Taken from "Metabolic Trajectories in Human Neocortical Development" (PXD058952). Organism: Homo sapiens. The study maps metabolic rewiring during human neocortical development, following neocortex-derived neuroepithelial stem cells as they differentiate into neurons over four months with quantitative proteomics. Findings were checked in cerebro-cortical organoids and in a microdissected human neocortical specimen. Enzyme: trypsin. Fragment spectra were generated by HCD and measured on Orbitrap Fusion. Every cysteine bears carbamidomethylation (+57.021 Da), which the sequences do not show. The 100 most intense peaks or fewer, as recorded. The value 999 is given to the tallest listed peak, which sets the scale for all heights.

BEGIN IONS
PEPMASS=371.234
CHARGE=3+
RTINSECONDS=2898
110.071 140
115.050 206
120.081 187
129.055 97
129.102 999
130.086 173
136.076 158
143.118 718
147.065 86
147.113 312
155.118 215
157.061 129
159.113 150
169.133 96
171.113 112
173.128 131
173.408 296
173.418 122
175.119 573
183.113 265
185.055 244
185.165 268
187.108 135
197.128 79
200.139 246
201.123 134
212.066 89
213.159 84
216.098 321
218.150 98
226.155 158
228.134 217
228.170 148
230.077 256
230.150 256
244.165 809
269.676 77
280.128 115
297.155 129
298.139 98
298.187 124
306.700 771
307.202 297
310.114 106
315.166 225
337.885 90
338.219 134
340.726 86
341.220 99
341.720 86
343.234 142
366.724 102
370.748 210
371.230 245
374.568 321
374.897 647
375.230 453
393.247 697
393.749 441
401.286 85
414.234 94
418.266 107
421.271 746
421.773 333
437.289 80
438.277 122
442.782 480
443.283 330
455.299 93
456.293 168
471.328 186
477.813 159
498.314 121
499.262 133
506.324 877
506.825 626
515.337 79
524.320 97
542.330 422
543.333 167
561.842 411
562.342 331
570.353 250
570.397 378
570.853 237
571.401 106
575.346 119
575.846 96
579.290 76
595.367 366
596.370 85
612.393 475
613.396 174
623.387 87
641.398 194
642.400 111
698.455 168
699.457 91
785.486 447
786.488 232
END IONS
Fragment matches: 115.050 = b2, 129.102 = y1-H2O, 130.086 = y1-NH3, 147.113 = y1, 200.139 = a3, 226.155 = y2-H2O, 228.134 = b3, 244.165 = y2, 297.155 = int. VSQ-H2O, 315.166 = int. VSQ, 341.220 = y6-NH3++, 341.720 = y6-NH3++ M+1, 343.234 = y3, 371.230 = p+++, 393.247 = y7++, 393.749 = y7++ M+1, 414.234 = b5, 442.782 = y8++, 443.283 = y8++ M+1, 455.299 = int. QVKV, 471.328 = y4, 570.397 = y5, 571.401 = y5 M+1, 698.455 = y6, 699.457 = y6 M+1, 785.486 = y7, 786.488 = y7 M+1
Interpretation: GGIVSQVKVPK
Conf.: very strong
Chemical formula: C50H90N14O14 | Theoretical neutral mass: 1110.6761 Da | Source protein: Ubiquitin-like modifier-activating enzyme 1 (UBA1, P22314) | Residues: 289-299 | Precursor neutral mass: 1110.680 Da